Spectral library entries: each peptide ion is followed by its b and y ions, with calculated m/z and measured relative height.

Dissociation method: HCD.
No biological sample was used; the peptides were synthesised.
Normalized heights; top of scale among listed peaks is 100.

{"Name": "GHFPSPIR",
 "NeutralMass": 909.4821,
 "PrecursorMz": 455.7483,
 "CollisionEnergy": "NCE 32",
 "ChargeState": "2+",
 "peak_mz": [195.088, 569.341, 716.409, 342.156, 175.119, 385.256, 472.288, 285.174],
 "y": [100, 100, 49, 27, 9, 5, 5, 2],
 "label": ["b2", "y5", "y6", "b3", "y1", "y3", "y4", "y5²⁺"]}

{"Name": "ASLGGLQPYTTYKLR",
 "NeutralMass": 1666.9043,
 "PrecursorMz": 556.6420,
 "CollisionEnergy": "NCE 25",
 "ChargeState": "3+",
 "peak_mz": [698.883, 755.425, 521.290, 670.372, 1041.573, 159.076, 585.319, 798.941, 641.861, 329.182, 781.457, 680.409, 690.862, 175.119, 272.160, 579.361, 944.520],
 "y": [100, 26, 25, 22, 21, 10, 7, 5, 4, 3, 3, 2, 2, 1, 1, 1, 1],
 "label": ["y12²⁺", "y13²⁺", "y8²⁺", "y11²⁺", "y8", "b2", "y9²⁺", "y14²⁺", "y10²⁺", "b4", "y6", "y5", "b13²⁺", "y1", "b3", "y4", "y7"]}

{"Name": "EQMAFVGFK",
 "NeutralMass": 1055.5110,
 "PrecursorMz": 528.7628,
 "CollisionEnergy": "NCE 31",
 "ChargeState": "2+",
 "peak_mz": [799.417, 668.377, 597.340, 351.203, 450.271, 258.108, 147.113, 294.181, 400.212, 389.149],
 "y": [100, 87, 73, 69, 52, 20, 18, 14, 4, 2],
 "label": ["y7", "y6", "y5", "y3", "y4", "b2", "y1", "y2", "y7²⁺", "b3"]}

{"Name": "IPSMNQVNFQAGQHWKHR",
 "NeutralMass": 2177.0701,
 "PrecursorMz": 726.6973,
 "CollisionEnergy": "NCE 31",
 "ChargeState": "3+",
 "peak_mz": [984.474, 175.119, 704.853, 754.387, 312.178, 875.438, 940.958, 1019.528, 1033.000, 626.352, 763.411, 440.273, 818.416, 211.144, 948.491, 382.209, 510.268, 1147.587, 1408.698, 647.831, 671.318],
 "y": [100, 66, 57, 53, 47, 45, 45, 40, 40, 34, 32, 30, 28, 26, 26, 11, 11, 11, 9, 8, 8],
 "label": ["y16²⁺", "y1", "y11²⁺", "y12²⁺", "y2", "y14²⁺", "y15²⁺", "y8", "y17²⁺", "y4", "y5", "y3", "y13²⁺", "b2", "y7", "y5²⁺", "y8²⁺", "y9", "y11", "y10²⁺", "b6"]}

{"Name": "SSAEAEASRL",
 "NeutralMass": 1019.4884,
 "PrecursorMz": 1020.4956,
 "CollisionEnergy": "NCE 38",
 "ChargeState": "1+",
 "peak_mz": [446.272, 375.151, 646.352, 889.401, 446.188, 246.108, 575.231, 175.071],
 "y": [100, 99, 78, 70, 66, 63, 52, 28],
 "label": ["y4", "b4", "y6", "b9", "b5", "b3", "b6", "b2"]}